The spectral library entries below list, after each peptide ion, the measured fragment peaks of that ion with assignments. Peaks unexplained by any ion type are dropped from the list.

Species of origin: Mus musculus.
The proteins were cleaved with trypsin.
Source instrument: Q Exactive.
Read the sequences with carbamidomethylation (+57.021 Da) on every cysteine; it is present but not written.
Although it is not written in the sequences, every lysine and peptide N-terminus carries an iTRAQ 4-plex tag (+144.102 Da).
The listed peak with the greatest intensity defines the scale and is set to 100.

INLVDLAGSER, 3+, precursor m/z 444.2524
145.108 43 tag ion
158.092 22 y1-NH3
175.119 100 y1
258.193 22 b1
372.236 55 b2
448.215 72 y4
457.325 36 a3
485.320 68 b3
519.252 58 y5
632.335 19 y6
699.416 62 b5
747.364 20 y7
Chance of being right: 0.95
Next best: LNLVDLAGSER	0.05

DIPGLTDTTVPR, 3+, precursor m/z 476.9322
145.108 37 tag ion
158.092 10 y1-NH3
175.119 42 y1
189.087 8 int(TD-CO)
217.082 11 int(TD)
255.145 36 y2-NH3
260.136 41 b1
272.172 41 y2
345.226 18 a2
371.240 21 y3
373.220 67 b2
472.287 43 y4
527.295 100 b4
573.336 49 y5
612.385 12 a5
640.380 15 b5
670.353 13 y6-H2O
688.363 34 y6
771.400 10 y7-H2O
789.411 14 y7
Chance of being right: 0.99